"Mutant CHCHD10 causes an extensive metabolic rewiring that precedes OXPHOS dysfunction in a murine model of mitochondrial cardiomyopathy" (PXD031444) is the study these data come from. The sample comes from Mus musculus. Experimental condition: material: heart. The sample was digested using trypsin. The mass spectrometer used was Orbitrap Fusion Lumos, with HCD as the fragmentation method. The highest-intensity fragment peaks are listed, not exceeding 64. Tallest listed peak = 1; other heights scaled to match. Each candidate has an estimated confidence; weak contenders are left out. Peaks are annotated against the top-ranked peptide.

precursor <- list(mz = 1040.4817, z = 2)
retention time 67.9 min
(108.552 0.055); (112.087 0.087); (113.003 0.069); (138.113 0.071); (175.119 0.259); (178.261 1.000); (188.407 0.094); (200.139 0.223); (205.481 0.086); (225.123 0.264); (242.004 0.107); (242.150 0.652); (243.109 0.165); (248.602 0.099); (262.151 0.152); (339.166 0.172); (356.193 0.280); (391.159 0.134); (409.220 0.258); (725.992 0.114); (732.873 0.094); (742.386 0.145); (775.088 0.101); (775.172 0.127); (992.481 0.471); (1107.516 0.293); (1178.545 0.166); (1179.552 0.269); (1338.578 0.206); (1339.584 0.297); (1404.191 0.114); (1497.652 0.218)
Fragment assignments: y1 175.119, y2 262.151, y3 409.220, y8 992.481, y9 1107.516, y10 1178.545, b2 242.150, b3 356.193, b12 1338.578, b2-NH3 225.123, b3-NH3 339.166, int. QN 243.109, imm. R-NH3 112.087, b12 13C 1339.584
Likeliest peptide: LQNLDGTC[Carbamidomethyl]ADSYSFVFSR
Est. probability: 0.99
Modified residues: carbamidomethylation on C8
Formula: C90H134N24O31S
Theoretical neutral mass: 2078.9368 Da
Intensity explained: 54%
Bonds covered: 9 of 17
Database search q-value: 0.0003
Protein: Retinol-binding protein 4 (Rbp4, Q00724)
Organism: Mus musculus
Precursor neutral mass: 2078.949 Da
Residues whose order the peaks leave open: L1-Q2, L4-C8, S11-Y12, S13-V15